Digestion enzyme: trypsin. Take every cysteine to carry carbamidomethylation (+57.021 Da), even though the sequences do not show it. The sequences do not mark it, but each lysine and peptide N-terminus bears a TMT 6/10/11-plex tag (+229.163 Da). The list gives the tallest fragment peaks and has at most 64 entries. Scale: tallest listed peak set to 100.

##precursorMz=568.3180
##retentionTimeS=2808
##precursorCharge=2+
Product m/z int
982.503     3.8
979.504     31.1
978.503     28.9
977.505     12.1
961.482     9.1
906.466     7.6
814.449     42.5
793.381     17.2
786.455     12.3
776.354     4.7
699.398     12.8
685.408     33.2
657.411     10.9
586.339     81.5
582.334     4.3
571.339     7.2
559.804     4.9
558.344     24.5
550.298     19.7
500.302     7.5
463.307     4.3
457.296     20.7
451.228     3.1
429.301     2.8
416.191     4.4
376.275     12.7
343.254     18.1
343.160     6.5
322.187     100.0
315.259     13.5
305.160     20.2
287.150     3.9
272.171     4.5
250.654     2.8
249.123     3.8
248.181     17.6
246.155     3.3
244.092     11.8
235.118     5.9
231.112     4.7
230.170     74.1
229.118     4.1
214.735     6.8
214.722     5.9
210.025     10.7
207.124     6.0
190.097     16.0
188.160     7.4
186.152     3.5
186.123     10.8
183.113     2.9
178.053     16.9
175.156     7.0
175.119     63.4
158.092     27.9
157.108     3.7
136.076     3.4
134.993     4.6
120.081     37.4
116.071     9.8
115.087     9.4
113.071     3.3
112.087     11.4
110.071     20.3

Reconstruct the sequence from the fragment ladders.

From precursor m/z 568.3180 and charge 2+, the neutral mass comes to 1134.621 Da.

The y-ion series, read from the C-terminus, with a start of 19.018 (water plus a proton):
y1 175.119: +156.101 = R
y2 322.187: +147.068 = F
y3 451.228: +129.041 = E
y4 550.298: +99.070 = V
y6 793.381: +243.083 = a gap that could be D + Q, or E + N, or G + W
Difference between MH+ and the last y ion: 342.25 = L/I with the terminal +229.16

We read the b series from the N-terminus, starting from a proton (1.007):
b1 343.254: +342.247 = L/I with the terminal +229.16
b2 457.296: +114.042 = N
b3 586.339: +129.043 = E
b4 685.408: +99.069 = V
b5 814.449: +129.041 = E
Last b ion to MH+ minus water: 303.17 = a gap that could be F + R

LNEVEFR matches; calculated mass 1134.624 Da. The ladders do not distinguish L from I.

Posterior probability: 0.99
Fragment ions:
112.087,R-NH3 immonium
120.081,F immonium
157.108,y1-H2O
158.092,y1-NH3
175.119,y1
229.118,int. EV
230.170,cleaved tag
244.092,int. NE
305.160,y2-NH3
315.259,a1
322.187,y2
343.160,int. NEV
343.254,b1
429.301,a2
451.228,y3
457.296,b2
550.298,y4
558.344,a3
559.804,prec-NH3^2
586.339,b3
657.411,a4
685.408,b4
776.354,y6-NH3
786.455,a5
793.381,y6
814.449,b5